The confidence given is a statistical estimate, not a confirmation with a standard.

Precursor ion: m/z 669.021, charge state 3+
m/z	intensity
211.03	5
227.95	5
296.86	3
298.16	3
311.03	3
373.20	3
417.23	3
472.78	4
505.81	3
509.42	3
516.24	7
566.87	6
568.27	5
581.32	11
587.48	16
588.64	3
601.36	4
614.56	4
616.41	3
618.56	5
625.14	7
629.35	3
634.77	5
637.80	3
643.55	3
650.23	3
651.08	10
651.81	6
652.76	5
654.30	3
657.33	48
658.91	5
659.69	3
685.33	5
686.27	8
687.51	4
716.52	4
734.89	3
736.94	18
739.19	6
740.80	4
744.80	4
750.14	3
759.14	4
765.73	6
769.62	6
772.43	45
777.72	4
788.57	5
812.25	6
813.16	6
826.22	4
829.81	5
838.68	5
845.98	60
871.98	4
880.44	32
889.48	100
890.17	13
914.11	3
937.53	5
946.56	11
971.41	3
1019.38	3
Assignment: LNSFATNEALRGLENSLR
How sure: 0.99
Mods: none | Matched intensity: 49% | Bonds covered: 6 of 17 | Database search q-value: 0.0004 | Protein: LacI family transcriptional regulator (C8U37_11047, A0A2T5IJX3) | Protein's organism: Trichococcus patagoniensis | Observed mass: 2004.041 Da | Order not fixed by the main ion series: T6-R11, G12-R18
Peak identities:
y7	788.57
y13++	736.94
y14++	772.43
y15++	845.98
y16++	889.48
y17++	946.56
y16-H2O++	880.44
y16-H2O+++	587.48
b3-NH3	298.16

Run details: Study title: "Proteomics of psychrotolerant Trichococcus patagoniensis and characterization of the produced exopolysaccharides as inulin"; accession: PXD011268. Source species: Trichococcus patagoniensis. Recorded for this sample: strain: DSM 18806T; material: cells; treatment: growth at 30 °C; extract: French press lysate, in-gel tryptic digest; fraction: gel slice c. The protease used was trypsin. Instrument: LTQ Orbitrap (fragmentation by CID). Fragment m/z values are accurate only to about 0.5.